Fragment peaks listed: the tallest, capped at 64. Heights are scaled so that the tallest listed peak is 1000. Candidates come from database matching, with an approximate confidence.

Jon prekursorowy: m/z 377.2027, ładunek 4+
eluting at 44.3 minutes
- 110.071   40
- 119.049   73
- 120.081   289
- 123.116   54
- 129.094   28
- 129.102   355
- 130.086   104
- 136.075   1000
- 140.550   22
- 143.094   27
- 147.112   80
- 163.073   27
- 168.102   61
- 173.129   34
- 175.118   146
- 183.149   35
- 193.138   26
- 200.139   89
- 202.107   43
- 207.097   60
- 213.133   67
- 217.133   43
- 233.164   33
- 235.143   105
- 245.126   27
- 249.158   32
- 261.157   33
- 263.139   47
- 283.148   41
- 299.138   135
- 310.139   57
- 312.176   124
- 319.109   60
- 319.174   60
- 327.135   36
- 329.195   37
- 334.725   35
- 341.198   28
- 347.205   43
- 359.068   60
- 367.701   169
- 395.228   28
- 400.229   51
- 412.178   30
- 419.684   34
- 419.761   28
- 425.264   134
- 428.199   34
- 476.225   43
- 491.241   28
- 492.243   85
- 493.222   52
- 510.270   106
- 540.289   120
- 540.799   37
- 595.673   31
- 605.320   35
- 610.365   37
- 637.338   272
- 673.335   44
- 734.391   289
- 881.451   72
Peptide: VYYAKFPPDIHR
ID confidence: firm
Modifications: none | Chemical formula: C73H104N18O17 | Theoretical neutral mass: 1504.7827 Da | Precursor error: -0.7 ppm | Matched intensity: 63% | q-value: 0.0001
Peak annotations: immonium Y (136.075); immonium F (120.081); y6 (734.391); y5 (637.338); y6^2+ (367.701); y1 (175.118); internal YY-28 (299.138); y3 (425.264); y2 (312.176); y4 (540.289); internal YAKF (510.270); a2 (235.143); internal AK (200.139); y7 (881.451); y3^2+ (213.133); y5^2+ (319.174); internal PPD (310.139); b2 (263.139); internal AKF (347.205); immonium H (110.071); y9^2+ (540.799); internal YY (327.135); b2-18 (245.126)

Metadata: The biological source of the sample is Mus musculus. Recorded for this sample: strain: NRAS-mutated mouse melanoma cells; material: cultured melanoma cells; medium: HAM F-12 with 10% fetal bovine serum; extract: anti-ARAF immunoprecipitation, on-bead tryptic digest. Cleavage enzyme: trypsin. Instrument: Q Exactive HF-X, HCD.